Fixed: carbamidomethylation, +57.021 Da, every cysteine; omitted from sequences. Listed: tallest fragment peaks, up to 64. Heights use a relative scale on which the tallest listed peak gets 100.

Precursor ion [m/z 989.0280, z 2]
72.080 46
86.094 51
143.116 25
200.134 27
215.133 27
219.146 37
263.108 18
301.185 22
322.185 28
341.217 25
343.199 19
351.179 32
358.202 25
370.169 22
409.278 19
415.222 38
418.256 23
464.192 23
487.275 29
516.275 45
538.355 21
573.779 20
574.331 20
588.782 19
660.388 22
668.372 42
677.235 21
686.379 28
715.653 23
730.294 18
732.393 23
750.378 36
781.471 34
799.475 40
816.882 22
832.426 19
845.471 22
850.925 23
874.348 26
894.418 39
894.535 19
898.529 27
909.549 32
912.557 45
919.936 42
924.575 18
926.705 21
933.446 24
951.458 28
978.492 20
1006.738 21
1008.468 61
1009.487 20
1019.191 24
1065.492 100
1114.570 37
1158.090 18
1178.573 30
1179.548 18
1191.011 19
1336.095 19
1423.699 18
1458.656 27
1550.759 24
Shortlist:
- LTVIQMLLGGGGSFSTGGPGK, probability 0.98
Mods: none
Backbone bonds with an ion: 13 of 20
Measured neutral mass: 1976.041 Da
Residues the ladder does not order: L1-V3, Q5-M6, G12-S13, F14-S15, P19-K21
Annotation:
  72.080 imm(V)
  86.094 imm(L/I)
  301.185 y3
  341.217 int(VIQ)
  358.202 y4
  409.278 b4-H2O
  415.222 y5
  516.275 y6
  668.372 b6-H2O
  686.379 b6
  750.378 y8
  781.471 b7-H2O
  799.475 b7
  832.426 y18^2
  894.418 y10
  894.535 b8-H2O
  912.557 b8
  933.446 y11-H2O
  951.458 y11
  1008.468 y12
  1065.492 y13
  1178.573 y14
  1550.759 y17

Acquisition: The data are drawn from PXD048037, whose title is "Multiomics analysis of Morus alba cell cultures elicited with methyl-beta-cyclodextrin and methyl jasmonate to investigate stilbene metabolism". The biological source of the sample is Morus alba. Experimental condition: material: suspension culture cells; extract: total protein, phenol extraction, tryptic digest. The enzyme used for digestion was trypsin. These are CID spectra acquired on 6550 iFunnel Q-TOF LC/MS.